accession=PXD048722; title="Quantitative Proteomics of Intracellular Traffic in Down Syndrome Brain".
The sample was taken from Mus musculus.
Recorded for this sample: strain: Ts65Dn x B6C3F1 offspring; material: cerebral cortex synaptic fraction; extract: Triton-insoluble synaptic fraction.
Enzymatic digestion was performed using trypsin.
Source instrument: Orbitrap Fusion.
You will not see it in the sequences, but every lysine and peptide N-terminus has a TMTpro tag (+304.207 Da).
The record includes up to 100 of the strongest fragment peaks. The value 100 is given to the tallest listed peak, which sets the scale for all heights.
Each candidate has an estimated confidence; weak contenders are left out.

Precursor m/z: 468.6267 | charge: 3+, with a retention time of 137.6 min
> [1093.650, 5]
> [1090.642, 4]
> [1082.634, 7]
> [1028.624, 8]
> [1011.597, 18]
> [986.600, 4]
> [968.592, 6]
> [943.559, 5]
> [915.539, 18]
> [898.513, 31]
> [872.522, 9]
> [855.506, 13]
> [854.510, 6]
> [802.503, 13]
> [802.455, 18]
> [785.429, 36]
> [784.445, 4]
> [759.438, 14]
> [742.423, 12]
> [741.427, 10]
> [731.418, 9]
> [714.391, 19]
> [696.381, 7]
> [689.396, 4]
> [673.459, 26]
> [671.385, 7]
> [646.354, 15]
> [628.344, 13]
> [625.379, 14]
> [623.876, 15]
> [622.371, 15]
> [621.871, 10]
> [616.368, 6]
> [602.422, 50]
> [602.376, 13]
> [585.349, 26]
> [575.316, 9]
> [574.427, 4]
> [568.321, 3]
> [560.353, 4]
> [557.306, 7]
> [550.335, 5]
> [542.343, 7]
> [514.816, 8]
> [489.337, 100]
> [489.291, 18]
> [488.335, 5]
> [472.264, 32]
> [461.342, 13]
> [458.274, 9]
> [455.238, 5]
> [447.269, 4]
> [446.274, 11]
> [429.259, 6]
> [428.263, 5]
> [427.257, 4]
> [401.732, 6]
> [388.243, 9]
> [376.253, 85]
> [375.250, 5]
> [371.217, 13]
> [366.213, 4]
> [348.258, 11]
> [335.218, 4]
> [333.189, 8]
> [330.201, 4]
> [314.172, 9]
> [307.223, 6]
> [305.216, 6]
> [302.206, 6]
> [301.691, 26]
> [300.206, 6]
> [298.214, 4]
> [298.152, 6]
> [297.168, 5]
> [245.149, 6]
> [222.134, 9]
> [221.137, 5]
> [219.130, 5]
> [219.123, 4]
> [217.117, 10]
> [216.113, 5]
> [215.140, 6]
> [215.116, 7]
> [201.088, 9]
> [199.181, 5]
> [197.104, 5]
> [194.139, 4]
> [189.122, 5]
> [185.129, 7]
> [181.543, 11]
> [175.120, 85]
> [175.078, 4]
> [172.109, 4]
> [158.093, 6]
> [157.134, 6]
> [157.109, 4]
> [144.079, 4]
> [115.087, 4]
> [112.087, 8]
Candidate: AILAELTGRR
P(correct): 99%
Other contenders: none close
Modifications: only the fixed ones | Elemental formula: C55[13C]7H111N17[15N]2O17 | Intensity explained: 66% | Organism: Mus musculus | Observed mass: 1402.858 Da
Matched peaks: 112.087 immonium R-17 | 157.109 y1-18 | 157.134 internal LA-28 | 158.093 y1-17 | 175.120 y1 | 185.129 internal LA | 201.088 internal AE | 215.140 internal LT | 245.149 y4^2 | 298.214 internal ILA | 301.691 y5^2 | 305.216 cleaved tag | 314.172 internal LAE | 348.258 a1 | 366.213 y6^2 | 371.217 y3-17 | 376.253 b1 | 388.243 y3 | 401.732 y7^2 | 427.257 internal ILAE | 428.263 internal LTGR | 458.274 y8^2 | 461.342 a2 | 472.264 y4-17 | 489.291 y4 | 489.337 b2 | 514.816 y9^2 | 574.427 a3 | 585.349 y5-17 | 602.376 y5 | 602.422 b3 | 673.459 b4 | 714.391 y6-17 | 731.418 y6 | 784.445 y7-18 | 785.429 y7-17 | 802.455 y7 | 802.503 b5 | 898.513 y8-17 | 915.539 y8 | 1011.597 y9-17 | 1028.624 y9